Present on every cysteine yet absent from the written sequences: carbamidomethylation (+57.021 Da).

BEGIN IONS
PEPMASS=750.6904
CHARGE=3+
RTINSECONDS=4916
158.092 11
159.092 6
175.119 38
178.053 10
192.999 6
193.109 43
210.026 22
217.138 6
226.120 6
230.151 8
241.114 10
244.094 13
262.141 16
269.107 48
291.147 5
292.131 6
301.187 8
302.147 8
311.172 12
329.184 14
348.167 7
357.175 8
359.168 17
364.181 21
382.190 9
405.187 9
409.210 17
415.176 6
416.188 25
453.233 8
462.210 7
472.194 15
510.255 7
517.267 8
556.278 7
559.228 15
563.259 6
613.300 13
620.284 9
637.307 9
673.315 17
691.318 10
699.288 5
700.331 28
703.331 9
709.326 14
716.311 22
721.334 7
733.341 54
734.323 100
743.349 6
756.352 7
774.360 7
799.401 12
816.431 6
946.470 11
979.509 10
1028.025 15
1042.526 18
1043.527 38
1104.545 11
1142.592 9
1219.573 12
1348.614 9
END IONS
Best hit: HMLAGYTKEDGTFVSGFFDK - almost certain
Molecular formula: C103H148N24O31S
Monoisotopic mass: 2249.0463 Da
Mass error: +1.4 ppm
Share of listed intensity explained: 29%
Precursor neutral mass: 2249.049 Da
Order not fixed by the main ion series: H1-M2, G11-T12, D19-K20
Marked peaks: y_2 (262.14) | y_3 (409.21) | y_4 (556.28) | y_5 (613.30) | y_6 (700.33) | y_7 (799.40) | y_8 (946.47) | y_10 (1104.55) | y_11 (1219.57) | y_12 (1348.61) | b_2 (269.11) | b_3 (382.19) | b_4 (453.23) | b_5 (510.26) | b_6 (673.32) | b_7 (774.36) | b_3-H2O (364.18) | b_7-H2O (756.35) | a_2 (241.11) | int AGY (292.13)

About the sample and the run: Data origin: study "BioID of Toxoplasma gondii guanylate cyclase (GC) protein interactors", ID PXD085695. The sample was prepared from Toxoplasma gondii RH. Sample details: strain: RH; material: tachyzoites (purified from human foreskin fibroblasts); treatment: biotin 160 µM; time: 18 h; medium: D10 medium on human foreskin fibroblasts; extract: streptavidin pull-down of biotinylated proteins, on-bead trypsin digest. Proteins were cut into peptides with trypsin. MS used: Q Exactive.